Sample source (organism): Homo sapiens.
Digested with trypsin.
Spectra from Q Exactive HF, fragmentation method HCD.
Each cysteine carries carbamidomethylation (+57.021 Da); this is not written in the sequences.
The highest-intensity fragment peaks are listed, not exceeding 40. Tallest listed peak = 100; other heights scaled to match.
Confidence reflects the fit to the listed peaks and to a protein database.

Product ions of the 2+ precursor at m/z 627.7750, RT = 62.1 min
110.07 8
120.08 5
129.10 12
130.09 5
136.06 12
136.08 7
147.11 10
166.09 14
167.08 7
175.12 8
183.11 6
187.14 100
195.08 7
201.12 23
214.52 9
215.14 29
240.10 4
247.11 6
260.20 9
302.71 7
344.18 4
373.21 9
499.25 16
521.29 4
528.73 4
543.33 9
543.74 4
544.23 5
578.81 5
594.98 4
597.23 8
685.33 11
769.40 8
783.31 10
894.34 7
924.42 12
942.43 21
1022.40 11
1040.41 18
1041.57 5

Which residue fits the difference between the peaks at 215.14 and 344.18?
Subtraction gives 129.04, which matches the residue mass of glutamate (E) (129.04).

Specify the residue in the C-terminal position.
Lysine, K.

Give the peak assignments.
y(1) 147.11
y(3) 373.21
y(5) 597.23
y(6) 783.31
y(8) 1040.41
b(2) 215.14
b(3) 344.18
y(1)-H2O 129.10
y(1)-NH3 130.09
y(5)-H3PO4 499.25
y(6)-H3PO4 685.33
y(7)-NH3 894.34
y(8)-H3PO4 942.43
y(8)-H2O 1022.40
a(2) 187.14

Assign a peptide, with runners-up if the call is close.
TIEQWGS[+79.9663]PEK
Estimated confidence: near certain
Also possible: -

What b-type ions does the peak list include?
b2 and b3.